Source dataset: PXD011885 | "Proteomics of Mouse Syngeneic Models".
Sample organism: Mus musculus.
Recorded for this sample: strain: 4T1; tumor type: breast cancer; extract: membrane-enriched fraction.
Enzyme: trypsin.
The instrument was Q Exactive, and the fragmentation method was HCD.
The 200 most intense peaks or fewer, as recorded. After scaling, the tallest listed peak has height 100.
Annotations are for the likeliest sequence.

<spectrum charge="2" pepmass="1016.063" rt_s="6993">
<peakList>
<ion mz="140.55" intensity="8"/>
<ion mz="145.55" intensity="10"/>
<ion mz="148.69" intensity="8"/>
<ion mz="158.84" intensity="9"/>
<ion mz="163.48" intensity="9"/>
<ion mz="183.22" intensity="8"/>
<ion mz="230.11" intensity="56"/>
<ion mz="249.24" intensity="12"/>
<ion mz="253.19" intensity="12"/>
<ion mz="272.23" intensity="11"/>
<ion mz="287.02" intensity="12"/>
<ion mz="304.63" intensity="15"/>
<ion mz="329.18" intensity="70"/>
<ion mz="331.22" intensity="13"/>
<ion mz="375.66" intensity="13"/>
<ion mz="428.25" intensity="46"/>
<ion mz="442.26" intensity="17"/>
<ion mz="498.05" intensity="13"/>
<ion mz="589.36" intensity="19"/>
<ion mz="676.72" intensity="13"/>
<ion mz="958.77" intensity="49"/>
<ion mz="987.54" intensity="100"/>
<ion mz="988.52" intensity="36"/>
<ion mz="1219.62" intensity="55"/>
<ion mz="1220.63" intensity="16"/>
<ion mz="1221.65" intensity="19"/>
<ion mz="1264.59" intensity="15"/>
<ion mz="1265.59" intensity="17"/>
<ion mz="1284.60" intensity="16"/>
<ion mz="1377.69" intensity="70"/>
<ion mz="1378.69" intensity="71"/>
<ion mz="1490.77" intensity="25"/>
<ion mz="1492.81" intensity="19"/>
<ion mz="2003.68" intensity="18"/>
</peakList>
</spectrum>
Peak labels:
y5+	589.36
y9+	987.54
y11+ +TM	1219.62
y13+ +SA	1377.69
y14+ +L	1490.77
b2+ +TQ	230.11
b3+ +V	329.18
b4+ +V	428.25
y11+ M+1	1220.63
y13+ M+1	1378.69
Peptide call: TQVVLLSATMPSDVLEVTK
Probability correct: 0.90
Modified residues: none
Matched intensity: 59%
Cleavages seen: 8 of 18
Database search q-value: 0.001
Species: Mus musculus
Order taken from the database: T1-Q2, S7-A8, T9-M10, P11-V14, L15-K19